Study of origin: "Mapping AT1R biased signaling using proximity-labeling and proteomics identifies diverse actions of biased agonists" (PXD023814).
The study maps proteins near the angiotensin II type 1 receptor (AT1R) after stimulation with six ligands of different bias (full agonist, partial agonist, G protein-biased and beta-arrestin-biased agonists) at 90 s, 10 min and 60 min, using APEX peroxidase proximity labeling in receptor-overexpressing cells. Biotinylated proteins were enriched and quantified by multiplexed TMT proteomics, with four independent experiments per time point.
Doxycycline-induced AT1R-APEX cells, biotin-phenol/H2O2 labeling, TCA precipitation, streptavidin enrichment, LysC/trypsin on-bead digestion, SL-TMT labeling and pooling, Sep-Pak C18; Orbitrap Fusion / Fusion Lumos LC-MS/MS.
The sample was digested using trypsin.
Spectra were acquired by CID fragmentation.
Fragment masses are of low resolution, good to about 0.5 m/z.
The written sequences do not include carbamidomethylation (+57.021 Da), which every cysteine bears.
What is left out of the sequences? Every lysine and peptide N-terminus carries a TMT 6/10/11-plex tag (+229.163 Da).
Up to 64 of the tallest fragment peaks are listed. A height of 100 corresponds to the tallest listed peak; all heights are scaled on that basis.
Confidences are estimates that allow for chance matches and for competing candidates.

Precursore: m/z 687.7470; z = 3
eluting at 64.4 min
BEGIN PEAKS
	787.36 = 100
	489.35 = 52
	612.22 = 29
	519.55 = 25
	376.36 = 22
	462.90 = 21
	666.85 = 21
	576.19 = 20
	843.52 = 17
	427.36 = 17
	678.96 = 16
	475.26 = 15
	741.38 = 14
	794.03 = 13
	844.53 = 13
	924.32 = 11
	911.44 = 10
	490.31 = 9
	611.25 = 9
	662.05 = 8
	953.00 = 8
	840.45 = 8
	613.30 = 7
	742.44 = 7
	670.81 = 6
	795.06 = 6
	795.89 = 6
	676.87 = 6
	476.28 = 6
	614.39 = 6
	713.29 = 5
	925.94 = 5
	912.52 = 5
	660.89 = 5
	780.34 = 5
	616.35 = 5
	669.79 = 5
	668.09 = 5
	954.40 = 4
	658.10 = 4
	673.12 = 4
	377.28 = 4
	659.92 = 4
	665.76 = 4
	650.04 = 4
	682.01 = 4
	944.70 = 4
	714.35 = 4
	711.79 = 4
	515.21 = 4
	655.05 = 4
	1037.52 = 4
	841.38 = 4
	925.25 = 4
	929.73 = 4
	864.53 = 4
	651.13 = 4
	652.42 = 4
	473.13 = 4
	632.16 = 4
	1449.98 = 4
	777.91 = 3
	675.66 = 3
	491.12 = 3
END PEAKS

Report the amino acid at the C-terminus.
K, that is, lysine.

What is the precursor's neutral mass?
Neutral mass = 3 × (m/z − 1.00728) = 2060.219 Da.

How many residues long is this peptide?
Its length is 16 residues.

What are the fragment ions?
376.36,y1
475.26,y2
612.22,y3
741.38,y4
840.45,y5
911.44,y6
787.36,y13^2+
489.35,b3
427.36,b7^2+
924.32,b8
462.90,b8^2+
1037.52,b9
519.55,b9^2+
576.19,b10^2+
611.25,b11^2+
660.89,b12^2+
794.03,b14^2+
843.52,b15^2+
377.28,y1 isotope
476.28,y2 isotope
490.31,b3 isotope
613.30,y3 isotope
742.44,y4 isotope
841.38,y5 isotope
912.52,y6 isotope
925.25,b8 isotope

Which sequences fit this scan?
SGDPPLGALLAVEHVK
Probability correct: 90%

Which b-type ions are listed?
b3, b7, b8, b9, b10, b11, b12, b14 and b15.

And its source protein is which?
Bifunctional glutamate/proline--tRNA ligase (EPRS1, P07814), residues 10 to 25.

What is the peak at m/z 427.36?
m/z 427.36 is assigned as b7^2+, that is, the first 7 residues (SGDPPLG), charge 2+.

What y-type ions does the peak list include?
y1, y2, y3, y4, y5, y6 and y13.